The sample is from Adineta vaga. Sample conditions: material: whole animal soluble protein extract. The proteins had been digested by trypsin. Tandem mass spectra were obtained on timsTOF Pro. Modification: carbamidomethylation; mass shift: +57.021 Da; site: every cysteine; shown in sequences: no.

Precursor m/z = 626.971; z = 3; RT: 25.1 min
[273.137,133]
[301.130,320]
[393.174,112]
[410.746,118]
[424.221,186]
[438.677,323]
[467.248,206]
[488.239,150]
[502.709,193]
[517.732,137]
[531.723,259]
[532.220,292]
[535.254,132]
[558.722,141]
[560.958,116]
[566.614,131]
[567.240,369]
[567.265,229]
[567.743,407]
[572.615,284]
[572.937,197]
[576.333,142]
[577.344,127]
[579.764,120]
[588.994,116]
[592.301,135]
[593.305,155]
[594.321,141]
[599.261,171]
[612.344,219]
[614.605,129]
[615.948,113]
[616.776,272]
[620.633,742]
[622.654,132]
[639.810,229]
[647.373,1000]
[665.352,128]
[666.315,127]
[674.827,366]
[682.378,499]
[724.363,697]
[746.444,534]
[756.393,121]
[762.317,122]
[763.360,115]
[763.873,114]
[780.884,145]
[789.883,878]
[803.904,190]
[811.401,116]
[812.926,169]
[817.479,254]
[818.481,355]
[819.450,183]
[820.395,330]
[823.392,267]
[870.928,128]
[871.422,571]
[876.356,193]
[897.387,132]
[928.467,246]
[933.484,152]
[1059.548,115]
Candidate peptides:
1. CVNHNHNWAVAGLSATK	fairly high
Chemical formula: C80H123N27O24S
Monoisotopic mass: 1877.8955 Da
Share of listed intensity explained: 28%
Cleavages seen: 6 of 16
Precursor neutral mass: 1877.891 Da
Order not shown by the fragments: C1-H6, G12-K17
Annotation: 438.677 (b7 2+), 531.723 (b8 2+), 532.220 (b8 2+ M+1), 558.722 (b9-NH3 2+), 567.240 (b9 2+), 567.743 (b9 2+ M+1), 576.333 (y6), 616.776 (b10 2+), 647.373 (y7), 746.444 (y8), 762.317 (b6), 817.479 (y9), 876.356 (b7)